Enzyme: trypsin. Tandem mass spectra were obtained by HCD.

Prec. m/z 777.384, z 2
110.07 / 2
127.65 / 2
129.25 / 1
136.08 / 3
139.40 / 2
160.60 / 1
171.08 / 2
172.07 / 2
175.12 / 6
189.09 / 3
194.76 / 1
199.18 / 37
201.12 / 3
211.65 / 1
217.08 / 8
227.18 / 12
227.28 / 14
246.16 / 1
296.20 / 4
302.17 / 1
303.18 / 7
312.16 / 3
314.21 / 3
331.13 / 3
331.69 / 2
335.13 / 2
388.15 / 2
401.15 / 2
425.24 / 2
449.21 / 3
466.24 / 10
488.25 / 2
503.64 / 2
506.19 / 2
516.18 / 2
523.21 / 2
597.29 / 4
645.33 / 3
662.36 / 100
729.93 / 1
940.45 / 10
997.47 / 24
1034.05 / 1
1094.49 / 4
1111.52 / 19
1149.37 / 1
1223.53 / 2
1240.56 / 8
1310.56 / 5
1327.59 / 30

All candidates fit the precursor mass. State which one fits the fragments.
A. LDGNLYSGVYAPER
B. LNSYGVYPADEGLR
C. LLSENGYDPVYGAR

C
Matched b and y ions per candidate: 1 for A, 1 for B and 12 for C.

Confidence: high
Assignments:
| m/z | ion |
|---|---|
| 175.12 | y1 |
| 246.16 | y2 |
| 303.18 | y3 |
| 466.24 | y4 |
| 662.36 | y6 |
| 940.45 | y8 |
| 997.47 | y9 |
| 1111.52 | y10 |
| 1240.56 | y11 |
| 1327.59 | y12 |
| 227.18 | b2 |
| 314.21 | b3 |
| 449.21 | y4-NH3 |
| 645.33 | y6-NH3 |
| 1094.49 | y10-NH3 |
| 1223.53 | y11-NH3 |
| 1310.56 | y12-NH3 |
| 296.20 | b3-H2O |
| 425.24 | b4-H2O |
| 597.29 | b6-NH3 |
| 199.18 | a2 |
| 172.07 | int(NG) |
| 189.09 | int(SE-CO) |
| 201.12 | int(LS) |
| 217.08 | int(SE) |
| 312.16 | int(DPV) |
| 331.13 | int(SEN) |
| 335.13 | int(NGY) |
| 388.15 | int(SENG) |
| 488.25 | int(PVYGA) |
| 136.08 | imm Y |